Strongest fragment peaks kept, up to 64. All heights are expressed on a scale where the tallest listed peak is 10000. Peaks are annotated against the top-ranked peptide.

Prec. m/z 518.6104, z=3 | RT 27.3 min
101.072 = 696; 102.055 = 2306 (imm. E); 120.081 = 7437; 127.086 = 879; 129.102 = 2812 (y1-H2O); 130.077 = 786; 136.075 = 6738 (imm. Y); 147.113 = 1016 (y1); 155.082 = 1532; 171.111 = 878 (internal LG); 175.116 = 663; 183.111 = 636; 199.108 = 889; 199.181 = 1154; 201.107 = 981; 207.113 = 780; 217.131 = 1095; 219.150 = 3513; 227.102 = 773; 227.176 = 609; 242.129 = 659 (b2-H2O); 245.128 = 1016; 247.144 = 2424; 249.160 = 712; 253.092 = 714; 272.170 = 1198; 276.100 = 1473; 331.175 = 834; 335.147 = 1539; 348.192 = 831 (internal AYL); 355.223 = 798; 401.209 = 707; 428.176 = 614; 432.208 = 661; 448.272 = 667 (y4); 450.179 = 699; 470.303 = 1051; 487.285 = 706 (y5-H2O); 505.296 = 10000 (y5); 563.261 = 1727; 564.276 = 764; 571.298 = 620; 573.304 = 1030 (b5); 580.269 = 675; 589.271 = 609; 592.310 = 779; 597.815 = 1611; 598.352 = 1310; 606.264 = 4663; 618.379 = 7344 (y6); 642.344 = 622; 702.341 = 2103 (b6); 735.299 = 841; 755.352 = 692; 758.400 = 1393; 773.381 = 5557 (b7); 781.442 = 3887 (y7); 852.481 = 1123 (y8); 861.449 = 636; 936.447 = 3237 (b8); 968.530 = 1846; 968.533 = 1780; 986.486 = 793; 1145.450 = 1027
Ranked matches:
#1 MKEIAEAYLGTTVK | 99%
PTMs: none
Calculated monoisotopic mass: 1552.8171 Da
Error: -5.0 ppm
Explained intensity: 46%
Bonds covered: 7 of 13
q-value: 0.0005

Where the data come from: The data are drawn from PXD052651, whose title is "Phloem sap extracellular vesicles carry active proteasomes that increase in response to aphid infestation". Biological source: Cucumis melo var. momordica. Sample details: material: phloem sap extracellular vesicles. Protein cleavage by trypsin. The instrument in this experiment was TripleTOF 5600.